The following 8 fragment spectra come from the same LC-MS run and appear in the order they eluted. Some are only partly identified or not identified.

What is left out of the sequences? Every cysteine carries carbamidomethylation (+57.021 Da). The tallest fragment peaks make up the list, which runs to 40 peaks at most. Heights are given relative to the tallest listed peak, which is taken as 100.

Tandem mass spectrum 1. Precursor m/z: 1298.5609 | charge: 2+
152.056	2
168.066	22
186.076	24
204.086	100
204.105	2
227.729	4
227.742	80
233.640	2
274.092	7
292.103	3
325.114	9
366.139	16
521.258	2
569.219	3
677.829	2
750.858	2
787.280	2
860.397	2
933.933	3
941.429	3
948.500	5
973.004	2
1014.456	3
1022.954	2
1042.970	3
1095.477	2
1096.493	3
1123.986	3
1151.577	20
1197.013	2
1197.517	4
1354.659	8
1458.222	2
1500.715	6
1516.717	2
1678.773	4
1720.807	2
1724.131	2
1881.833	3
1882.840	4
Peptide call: unidentified

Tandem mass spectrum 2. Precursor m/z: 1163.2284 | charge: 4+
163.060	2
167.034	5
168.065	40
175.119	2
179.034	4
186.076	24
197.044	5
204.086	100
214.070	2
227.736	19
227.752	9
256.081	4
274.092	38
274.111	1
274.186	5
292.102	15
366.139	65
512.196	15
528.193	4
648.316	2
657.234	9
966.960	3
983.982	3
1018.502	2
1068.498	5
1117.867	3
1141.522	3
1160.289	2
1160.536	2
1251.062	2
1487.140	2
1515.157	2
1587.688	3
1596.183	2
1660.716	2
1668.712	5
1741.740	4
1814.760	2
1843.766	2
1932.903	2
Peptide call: SPQSN[Glycan:HexNAc5Hex6Fuc1NeuAc2]GTSGVEQICVDVR as its M+1 isotope (prob. 0.90)
Peak identities: {"y_1": 175.119, "y_2": 274.186, "y_5": 648.316, "y_8": 1018.502, "b_17-NH3": 1741.740, "HexNAc-2H2O": 168.065, "HexNAc-H2O": 186.076, "HexNAc": 204.086, "NeuAc-H2O": 274.092, "NeuAc": 292.102, "HexHexNAc": 366.139, "HexHexNAcFuc": 512.196, "Hex2HexNAc": 528.193, "HexHexNAcNeuAc": 657.234, "Y0(2+)": 966.960, "Y1(2+)": 1068.498, "Y1+Fuc(2+)": 1141.522, "Y3(2+)": 1251.062, "Y0": 1932.903}

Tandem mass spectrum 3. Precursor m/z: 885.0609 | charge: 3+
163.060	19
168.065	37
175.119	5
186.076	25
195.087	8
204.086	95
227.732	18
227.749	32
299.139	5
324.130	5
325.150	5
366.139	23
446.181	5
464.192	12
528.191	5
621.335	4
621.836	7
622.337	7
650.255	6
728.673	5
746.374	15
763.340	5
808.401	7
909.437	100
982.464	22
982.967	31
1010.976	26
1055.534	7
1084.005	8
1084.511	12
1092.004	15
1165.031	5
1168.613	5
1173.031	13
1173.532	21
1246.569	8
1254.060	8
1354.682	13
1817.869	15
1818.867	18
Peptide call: YYHGELSYLN[Glycan:HexNAc2Hex3Fuc1]VTR (prob. 0.90)
Peak identities: {"y_1": 175.119, "b_3": 464.192, "b_5": 650.255, "b_6": 763.340, "b_3-H2O": 446.181, "a_2": 299.139, "HexNAc-2H2O": 168.065, "HexNAc-H2O": 186.076, "HexNAc": 204.086, "HexHexNAc": 366.139, "Hex2HexNAc": 528.191, "Y1(2+)": 909.437, "Y1+Fuc(2+)": 982.464, "Y2(2+)": 1010.976, "Y2+Fuc(2+)": 1084.005, "Y3(2+)": 1092.004, "Y4(2+)": 1173.031, "Y5(2+)": 1254.060, "Y1": 1817.869, "internal-HG": 195.087, "internal-HGE": 324.130, "Y1+Fuc(2+)+i": 982.967, "Y2+Fuc(2+)+i": 1084.511, "Y4(2+)+i": 1173.532, "Y1+i": 1818.867}

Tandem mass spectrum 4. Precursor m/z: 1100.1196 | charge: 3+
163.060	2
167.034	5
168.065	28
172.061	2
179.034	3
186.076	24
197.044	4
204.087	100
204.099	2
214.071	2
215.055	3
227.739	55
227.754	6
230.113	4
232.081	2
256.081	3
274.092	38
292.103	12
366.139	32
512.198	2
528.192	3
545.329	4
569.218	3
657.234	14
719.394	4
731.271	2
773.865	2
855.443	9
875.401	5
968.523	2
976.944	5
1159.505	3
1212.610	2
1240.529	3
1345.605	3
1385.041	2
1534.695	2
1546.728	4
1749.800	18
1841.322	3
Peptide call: GNYSCFVSSPSITK with an N-glycan of about 1752 Da, composition not settled (prob. 0.90)
Peak identities: {"y_5": 545.329, "y_7": 719.394, "y_11": 1212.610, "HexNAc-2H2O": 168.065, "HexNAc-H2O": 186.076, "HexNAc": 204.087, "NeuAc-H2O": 274.092, "NeuAc": 292.103, "HexHexNAc": 366.139, "Hex2HexNAc": 528.192, "HexHexNAcNeuAc": 657.234, "Y0(2+)": 773.865, "Y1(2+)": 875.401, "Y2(2+)": 976.944, "Y0": 1546.728, "Y1": 1749.800}

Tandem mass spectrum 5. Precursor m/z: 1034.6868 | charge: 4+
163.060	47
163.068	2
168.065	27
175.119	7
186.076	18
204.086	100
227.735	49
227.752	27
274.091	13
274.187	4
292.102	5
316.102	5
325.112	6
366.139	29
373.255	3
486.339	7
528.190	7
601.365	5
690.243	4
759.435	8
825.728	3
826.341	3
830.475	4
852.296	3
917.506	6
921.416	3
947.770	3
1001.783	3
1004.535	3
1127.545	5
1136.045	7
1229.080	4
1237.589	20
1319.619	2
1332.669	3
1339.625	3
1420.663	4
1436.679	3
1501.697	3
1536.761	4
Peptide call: YTCTAQTIVDNSSASADLVVR plus an N-glycan near 1865 Da; its composition is open (prob. 0.90)
Peak identities: {"y_1": 175.119, "y_2": 274.187, "y_3": 373.255, "y_4": 486.339, "y_5": 601.365, "y_7": 759.435, "y_8": 830.475, "y_9": 917.506, "y_10": 1004.535, "y_13": 1332.669, "b_7": 826.341, "b_8-H2O": 921.416, "HexNAc-2H2O": 168.065, "HexNAc-H2O": 186.076, "HexNAc": 204.086, "HexHexNAc": 366.139, "Hex2HexNAc": 528.190, "Y0(2+)": 1136.045, "Y1(2+)": 1237.589}

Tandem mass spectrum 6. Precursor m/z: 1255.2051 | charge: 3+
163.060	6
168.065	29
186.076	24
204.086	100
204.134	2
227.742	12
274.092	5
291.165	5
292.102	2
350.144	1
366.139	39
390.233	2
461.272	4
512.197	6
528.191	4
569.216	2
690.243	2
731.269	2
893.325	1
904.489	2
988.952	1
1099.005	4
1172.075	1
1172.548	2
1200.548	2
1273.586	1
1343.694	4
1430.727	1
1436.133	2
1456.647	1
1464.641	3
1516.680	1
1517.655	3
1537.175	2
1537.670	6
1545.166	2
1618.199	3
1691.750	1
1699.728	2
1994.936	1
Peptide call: TNSTCSPNLDACLVAVSGK, glycosylated (about 1769 Da of glycan, composition uncertain), taking the precursor as the M+1 isotope peak (prob. 0.90)
Peak identities: {"y_2": 204.134, "y_3": 291.165, "y_4": 390.233, "y_5": 461.272, "y_9": 904.489, "y_13": 1343.694, "y_14": 1430.727, "b_7-NH3": 731.269, "HexNAc-2H2O": 168.065, "HexNAc-H2O": 186.076, "HexNAc": 204.086, "HexHexNAc": 366.139, "HexHexNAcFuc": 512.197, "Hex2HexNAc": 528.191, "Y1(2+)": 1099.005, "Y2(2+)": 1200.548}

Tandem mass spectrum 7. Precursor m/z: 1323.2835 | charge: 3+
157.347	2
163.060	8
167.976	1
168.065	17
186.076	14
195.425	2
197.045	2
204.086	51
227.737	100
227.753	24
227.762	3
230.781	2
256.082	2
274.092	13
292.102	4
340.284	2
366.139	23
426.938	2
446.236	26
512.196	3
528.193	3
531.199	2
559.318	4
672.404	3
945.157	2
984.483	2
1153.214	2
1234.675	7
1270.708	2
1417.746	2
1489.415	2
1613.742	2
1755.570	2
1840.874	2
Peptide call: none found

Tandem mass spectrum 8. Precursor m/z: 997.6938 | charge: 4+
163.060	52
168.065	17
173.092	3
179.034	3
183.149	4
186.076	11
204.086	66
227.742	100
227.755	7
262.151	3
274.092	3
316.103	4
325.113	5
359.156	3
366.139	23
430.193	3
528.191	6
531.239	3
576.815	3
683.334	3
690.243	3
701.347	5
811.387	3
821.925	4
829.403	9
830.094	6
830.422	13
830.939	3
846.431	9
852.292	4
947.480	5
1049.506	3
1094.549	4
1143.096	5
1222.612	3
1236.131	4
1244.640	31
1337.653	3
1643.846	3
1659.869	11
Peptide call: TAADATGLQPILNQFTPANVSR carrying about 1703 Da of N-glycan of unsettled composition (prob. 0.90)
Peak identities: {"y_2": 262.151, "b_2": 173.092, "b_4": 359.156, "b_5": 430.193, "b_6": 531.239, "b_8": 701.347, "b_9": 829.403, "b_8-H2O": 683.334, "b_9-H2O": 811.387, "HexNAc-2H2O": 168.065, "HexNAc-H2O": 186.076, "HexNAc": 204.086, "HexHexNAc": 366.139, "Hex2HexNAc": 528.191, "Y1(3+)": 830.094, "Y0(2+)": 1143.096, "Y1(2+)": 1244.640, "Y1(3+)+i": 830.422}

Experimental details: Proteins were digested with trypsin. These are HCD spectra.